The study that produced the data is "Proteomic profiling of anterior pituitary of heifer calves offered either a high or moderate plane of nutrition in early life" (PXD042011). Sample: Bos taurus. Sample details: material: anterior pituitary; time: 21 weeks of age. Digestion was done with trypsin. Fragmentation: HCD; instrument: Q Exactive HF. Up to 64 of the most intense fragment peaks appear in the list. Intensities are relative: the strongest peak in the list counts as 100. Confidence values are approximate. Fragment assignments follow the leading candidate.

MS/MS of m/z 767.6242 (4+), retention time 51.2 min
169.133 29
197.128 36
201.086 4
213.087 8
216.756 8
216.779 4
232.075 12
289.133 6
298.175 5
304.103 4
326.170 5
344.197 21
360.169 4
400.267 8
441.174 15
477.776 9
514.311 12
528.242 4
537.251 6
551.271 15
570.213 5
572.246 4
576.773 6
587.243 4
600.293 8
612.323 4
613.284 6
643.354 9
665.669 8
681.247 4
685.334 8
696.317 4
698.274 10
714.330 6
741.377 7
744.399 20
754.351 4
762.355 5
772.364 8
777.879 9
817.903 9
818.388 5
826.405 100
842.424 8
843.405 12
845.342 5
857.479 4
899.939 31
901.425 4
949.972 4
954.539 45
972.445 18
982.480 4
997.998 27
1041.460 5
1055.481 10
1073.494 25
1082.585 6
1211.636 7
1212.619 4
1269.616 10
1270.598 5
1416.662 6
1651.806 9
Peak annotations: 400.27 (y3 +PRK) | 514.31 (y4 +N) | 643.35 (y5 +E) | 744.40 (y6 +T) | 857.48 (y7 +L) | 954.54 (y8 +P) | 477.78 (y8++) | 1082.59 (y9 +Q) | 1211.64 (y10 +E) | 777.88 (y14++) | 1651.81 (y15 +P) | 826.41 (y15++) | 551.27 (y15+++) | 899.94 (y16++ +F) | 600.29 (y16+++) | 998.00 (y18++ +PV) | 665.67 (y18+++) | 232.08 (b2 +AC(cam)) | 360.17 (b3 +K) | 572.25 (b5 +PD) | 685.33 (b6 +L) | 772.36 (b7 +S) | 843.41 (b8 +A) | 972.45 (b9 +E) | 1073.49 (b10 +T) | 537.25 (b10++) | 1269.62 (b12 +PV) | 1416.66 (b13 +F) | 817.90 (y15-NH3++) | 754.35 (b7-H2O) | 1055.48 (b10-H2O) | 528.24 (b10-H2O++) | 576.77 (b11-H2O++) | 169.13 (int PV-CO) | 197.13 (int PV) | 201.09 (int AE) | 213.09 (int PD) | 289.13 (int C(cam)K) | 298.18 (int TPV) | 326.17 (int PDL) | 344.20 (int PVF) | 441.17 (int PGNGD) | 570.21 (int PGNGDE) | 613.28 (int PDLSAE)
Match: AC(cam)KPDLSAETPVFPGNGDEQPLTENPRK
Assignment confidence: 99%
Formula: C131H207N37O46S
Calculated mass: 3066.4717 Da
Intensity explained: 85%
Bonds covered: 19 of 27
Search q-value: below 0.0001
Precursor neutral mass: 3066.468 Da
Stretches of unproven order: A1-C2, P4-D5, P11-V12, G15-D18, P26-K28